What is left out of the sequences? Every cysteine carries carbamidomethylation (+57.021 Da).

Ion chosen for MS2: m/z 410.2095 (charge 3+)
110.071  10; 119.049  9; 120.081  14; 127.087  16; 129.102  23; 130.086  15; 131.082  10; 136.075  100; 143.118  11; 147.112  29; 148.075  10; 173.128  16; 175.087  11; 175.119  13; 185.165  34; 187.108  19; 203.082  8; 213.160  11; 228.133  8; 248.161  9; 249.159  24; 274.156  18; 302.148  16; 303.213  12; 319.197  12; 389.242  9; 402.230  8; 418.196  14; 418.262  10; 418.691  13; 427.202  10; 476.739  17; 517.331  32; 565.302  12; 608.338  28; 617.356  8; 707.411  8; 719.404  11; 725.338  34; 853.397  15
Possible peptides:
* YLVQCFDRK (0.99)
Mods: only the fixed ones
Precursor error: -0.3 ppm
Backbone bonds with an ion: 6 of 8
Peaks accounted for: 120.081 is F immonium; 129.102 is y1-H2O; 130.086 is y1-NH3; 136.075 is Y immonium; 147.112 is y1; 185.165 is internal LV-CO; 213.160 is internal LV; 228.133 is internal VQ; 249.159 is a2; 274.156 is y4-H2O++; 303.213 is y2; 418.196 is y6-H2O++; 418.691 is y6-NH3++; 427.202 is y6++; 476.739 is y7++; 565.302 is y4; 725.338 is y5; 853.397 is y6

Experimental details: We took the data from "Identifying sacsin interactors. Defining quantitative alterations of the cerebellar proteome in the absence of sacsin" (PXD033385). The study covers Homo sapiens and Mus musculus. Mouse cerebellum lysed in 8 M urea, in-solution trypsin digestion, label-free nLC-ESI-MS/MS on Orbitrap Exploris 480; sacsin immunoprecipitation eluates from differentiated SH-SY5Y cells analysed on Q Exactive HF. Conditions of this sample: strain: C57BL/6; material: cerebellum; genotype: wild type; extract: whole tissue lysate (8 M urea); method: Orbitrap Exploris 480. Cleavage enzyme: trypsin. The peptide ions were fragmented by HCD.